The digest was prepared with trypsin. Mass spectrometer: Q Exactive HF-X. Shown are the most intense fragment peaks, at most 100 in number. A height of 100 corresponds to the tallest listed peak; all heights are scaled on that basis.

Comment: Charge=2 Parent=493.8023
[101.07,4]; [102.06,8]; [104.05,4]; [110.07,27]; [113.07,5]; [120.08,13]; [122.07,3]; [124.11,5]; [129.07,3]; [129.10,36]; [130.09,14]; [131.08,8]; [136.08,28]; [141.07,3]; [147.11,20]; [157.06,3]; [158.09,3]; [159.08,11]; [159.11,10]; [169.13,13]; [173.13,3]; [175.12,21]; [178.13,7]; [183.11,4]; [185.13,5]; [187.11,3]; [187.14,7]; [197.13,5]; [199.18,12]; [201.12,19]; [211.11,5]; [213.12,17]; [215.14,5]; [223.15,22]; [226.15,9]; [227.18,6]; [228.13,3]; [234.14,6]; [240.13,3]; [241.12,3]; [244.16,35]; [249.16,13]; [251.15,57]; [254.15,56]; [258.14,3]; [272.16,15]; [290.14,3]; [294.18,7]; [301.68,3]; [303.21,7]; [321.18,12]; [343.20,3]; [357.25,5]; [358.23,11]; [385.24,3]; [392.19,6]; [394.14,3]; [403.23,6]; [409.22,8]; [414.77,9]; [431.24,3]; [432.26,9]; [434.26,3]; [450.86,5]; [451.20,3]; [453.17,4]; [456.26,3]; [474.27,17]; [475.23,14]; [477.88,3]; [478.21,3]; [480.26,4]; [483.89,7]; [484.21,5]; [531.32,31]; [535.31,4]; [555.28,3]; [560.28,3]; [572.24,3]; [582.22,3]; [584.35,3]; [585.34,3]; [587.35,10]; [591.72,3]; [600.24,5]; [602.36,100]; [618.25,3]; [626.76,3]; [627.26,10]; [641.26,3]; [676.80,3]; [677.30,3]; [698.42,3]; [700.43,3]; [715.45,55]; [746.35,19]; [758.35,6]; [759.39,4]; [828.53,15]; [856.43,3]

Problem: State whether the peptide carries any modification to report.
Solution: Modifications to report: none.

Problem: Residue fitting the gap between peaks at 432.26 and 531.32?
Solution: A difference of 99.06 is observed; it matches valine (V), residue mass 99.07.

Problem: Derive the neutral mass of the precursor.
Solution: Result 985.590 Da; calc: (m/z − 1.00728) × 2.

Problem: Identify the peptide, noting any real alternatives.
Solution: GTLLAVERK (99%)

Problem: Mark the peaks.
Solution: 602.36 y(5); 254.15 b(3)-H2O; 715.45 y(6); 129.10 y(1)-H2O; 244.16 a(3); 531.32 y(4); 147.11 y(1); 828.53 y(7); 272.16 b(3); 130.09 y(1)-NH3; 159.08 b(2); 358.23 y(6)++; 414.77 y(7)++; 432.26 y(3); 131.08 a(2); 102.06 immonium E; 303.21 y(2); 357.25 a(4); 385.24 b(4); 141.07 b(2)-H2O; 585.34 y(5)-NH3; 301.68 y(5)++; 584.35 y(5)-H2O; 698.42 y(6)-NH3; 456.26 internal AVER

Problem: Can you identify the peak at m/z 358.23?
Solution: The peak at m/z 358.23 is the ion y(6)++, which here means the last 6 residues (LAVERK), charge 2+.

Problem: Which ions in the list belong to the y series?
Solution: y1, y2, y3, y4, y5, y6 and y7.

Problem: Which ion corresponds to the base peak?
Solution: m/z 602.36 is labelled y(5), which refers to the last 5 residues (AVERK), charge 1+.

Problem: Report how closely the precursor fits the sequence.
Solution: Error -2.0 ppm vs. calculated m/z 493.8033.